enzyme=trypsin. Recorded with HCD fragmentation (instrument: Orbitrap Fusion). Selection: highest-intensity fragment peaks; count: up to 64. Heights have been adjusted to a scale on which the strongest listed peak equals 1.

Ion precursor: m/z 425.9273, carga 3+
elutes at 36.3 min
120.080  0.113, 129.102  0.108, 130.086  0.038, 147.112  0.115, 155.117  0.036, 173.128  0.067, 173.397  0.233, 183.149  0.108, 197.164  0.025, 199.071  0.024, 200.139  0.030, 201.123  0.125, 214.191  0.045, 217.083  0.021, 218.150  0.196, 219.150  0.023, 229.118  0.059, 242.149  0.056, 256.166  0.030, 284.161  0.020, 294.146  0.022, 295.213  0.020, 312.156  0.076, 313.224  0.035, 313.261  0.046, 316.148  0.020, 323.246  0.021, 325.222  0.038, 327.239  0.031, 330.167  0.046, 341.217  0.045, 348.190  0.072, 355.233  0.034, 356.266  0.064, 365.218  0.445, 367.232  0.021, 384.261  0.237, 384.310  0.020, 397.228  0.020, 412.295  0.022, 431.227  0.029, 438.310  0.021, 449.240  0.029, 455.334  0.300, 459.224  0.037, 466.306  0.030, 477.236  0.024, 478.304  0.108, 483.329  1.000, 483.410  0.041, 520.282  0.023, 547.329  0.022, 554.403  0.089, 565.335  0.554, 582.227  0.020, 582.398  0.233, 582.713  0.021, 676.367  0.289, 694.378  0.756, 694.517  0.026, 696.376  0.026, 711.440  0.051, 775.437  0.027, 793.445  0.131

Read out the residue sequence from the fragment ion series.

A precursor at m/z 425.9273 with charge 3+ means a neutral mass of 1274.760 Da.

Series: y; read from: C-terminus; start: water plus a proton (19.018):
y1 147.112: +128.094 = K
y2 218.150: +71.038 = A
y3 365.218: +147.068 = F
y4 478.304: +113.086 = L/I
y5 565.335: +87.031 = S
y6 694.378: +129.043 = E
y7 793.445: +99.067 = V
The whole peptide (MH+) lies 482.32 above the last y ion, matching unidentified residues

b ions, from the N-terminus, starting at a proton (1.007):
b? 313.224: +312.217 = tentatively R + R
b? 384.261: +71.037 = A
b? 483.329: +99.068 = V
b? 582.398: +99.069 = V
b? 711.440: +129.042 = E

Reading, N- to C-terminus: [312.217]AVVESLFAK (unresolved stretches are given as masses). Any L could be I.

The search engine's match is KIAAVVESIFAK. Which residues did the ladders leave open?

312.217 = KIA (calculated 312.216)
Its calculated mass is 1274.760 Da, and the precursor gives 1274.760.

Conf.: confident
Marked peaks:
- 483.329: b5
- 694.378: y6
- 565.335: y5
- 365.218: y3
- 455.334: a5
- 676.367: y6-H2O
- 384.261: b4
- 582.398: b6
- 218.150: y2
- 793.445: y7
- 201.123: y2-NH3
- 147.112: y1
- 120.080: F immonium
- 129.102: y1-H2O
- 478.304: y4
- 554.403: a6
- 312.156: int. ESI-H2O
- 348.190: y3-NH3
- 356.266: a4
- 229.118: int. VE
- 242.149: int. AAV
- 711.440: b7
- 330.167: int. ESI
- 341.217: int. AAVV
- 214.191: a2
- 130.086: y1-NH3
- 313.224: b3
- 355.233: int. IAAV
- 200.139: y2-H2O
- 466.306: b5-NH3
- 256.166: int. IAA
- 775.437: y7-H2O
- 477.236: int. ESIF
- 199.071: int. ES-H2O
- 547.329: y5-H2O
- 367.232: b4-NH3
- 217.083: int. ES
- 316.148: int. VES
- 397.228: y7²⁺
- 295.213: b3-H2O